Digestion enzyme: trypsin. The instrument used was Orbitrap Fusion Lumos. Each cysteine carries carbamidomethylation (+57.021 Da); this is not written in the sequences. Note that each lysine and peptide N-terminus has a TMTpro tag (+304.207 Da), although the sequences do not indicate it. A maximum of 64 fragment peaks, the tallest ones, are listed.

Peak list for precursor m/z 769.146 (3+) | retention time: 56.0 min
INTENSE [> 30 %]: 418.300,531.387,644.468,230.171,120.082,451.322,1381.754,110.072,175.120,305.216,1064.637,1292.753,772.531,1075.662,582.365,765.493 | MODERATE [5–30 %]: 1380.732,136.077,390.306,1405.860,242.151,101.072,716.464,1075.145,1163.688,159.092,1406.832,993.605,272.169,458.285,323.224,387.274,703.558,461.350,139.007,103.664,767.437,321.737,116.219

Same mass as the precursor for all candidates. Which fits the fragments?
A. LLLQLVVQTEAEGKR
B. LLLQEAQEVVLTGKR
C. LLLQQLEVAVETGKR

C = LLLQQLEVAVETGKR. Matched b and y ions by option: 6 for A, 7 for B and 13 for C.

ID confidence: high
Fragment matches: y(1) (175.120), y(4) (765.493), y(6) (993.605), y(7) (1064.637), y(8) (1163.688), y(8)++ (582.365), y(9) (1292.753), y(10) (1405.860), y(11)++ (767.437), b(1) (418.300), b(2) (531.387), b(3) (644.468), b(4) (772.531), a(1) (390.306), int(LQ) (242.151), Imm-Q (101.072), tag ion (305.216)